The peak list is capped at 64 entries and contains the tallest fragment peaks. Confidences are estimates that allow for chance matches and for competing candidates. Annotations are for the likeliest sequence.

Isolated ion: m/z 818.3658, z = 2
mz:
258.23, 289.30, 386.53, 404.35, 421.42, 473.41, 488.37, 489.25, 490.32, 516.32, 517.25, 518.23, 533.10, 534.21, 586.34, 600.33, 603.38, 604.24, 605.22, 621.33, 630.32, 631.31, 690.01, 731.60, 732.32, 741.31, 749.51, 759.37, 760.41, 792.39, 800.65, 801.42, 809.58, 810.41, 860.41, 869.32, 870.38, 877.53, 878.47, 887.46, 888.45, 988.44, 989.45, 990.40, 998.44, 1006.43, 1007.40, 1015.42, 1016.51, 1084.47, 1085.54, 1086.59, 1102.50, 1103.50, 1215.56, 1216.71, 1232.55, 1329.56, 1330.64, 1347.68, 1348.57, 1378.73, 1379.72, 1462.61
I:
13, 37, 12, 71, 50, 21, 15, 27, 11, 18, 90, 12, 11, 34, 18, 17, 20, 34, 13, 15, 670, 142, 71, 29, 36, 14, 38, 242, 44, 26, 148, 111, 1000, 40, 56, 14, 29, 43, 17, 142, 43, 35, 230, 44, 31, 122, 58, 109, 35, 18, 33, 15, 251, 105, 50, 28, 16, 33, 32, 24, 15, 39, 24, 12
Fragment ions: y(2) (289.30) | b(4)-NH3 (517.25) | b(4)-NH3 iso1 (518.23) | b(4) (534.21) | b(5)-NH3 (604.24) | b(5)-NH3 iso1 (605.22) | b(5) (621.33) | y(5) (630.32) | y(5) iso1 (631.31) | y(11)++ (690.01) | b(6)-NH3 (732.32) | y(6)-H2O (741.31) | b(6) (749.51) | y(6) (759.37) | y(6) iso1 (760.41) | parent-H2O++ (809.58) | b(7)-NH3 (860.41) | y(7)-NH3 (870.38) | b(7) (877.53) | b(7) iso1 (878.47) | y(7) (887.46) | y(7) iso1 (888.45) | b(8)-H2O (988.44) | b(8)-NH3 (989.45) | b(8)-NH3 iso1 (990.40) | y(8)-NH3 (998.44) | b(8) (1006.43) | b(8) iso1 (1007.40) | y(8) (1015.42) | y(8) iso1 (1016.51) | y(9)-H2O (1084.47) | y(9) (1102.50) | b(10) (1232.55) | b(11)-H2O (1329.56) | b(11) (1347.68) | b(11) iso1 (1348.57) | y(11) (1378.73) | y(11) iso1 (1379.72)
Top hit: QEYLSQQEPEDNR
How sure: very strong
Modifications: none; Error: -0.1 ppm; Intensity explained: 81%; Backbone bonds with an ion: 8 of 12; Source protein: Slr1512 protein (slr1512, P73953); Position in protein: 196-208; Organism: Synechocystis sp.; Observed mass: 1634.717 Da

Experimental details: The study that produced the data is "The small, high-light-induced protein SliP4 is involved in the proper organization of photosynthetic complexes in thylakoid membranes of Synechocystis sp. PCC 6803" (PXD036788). The sample was prepared from Synechocystis sp. PCC 6803. Protease: trypsin. Instrument of acquisition: LTQ Orbitrap Velos. MS2 resolution: low (0.5 m/z tolerance).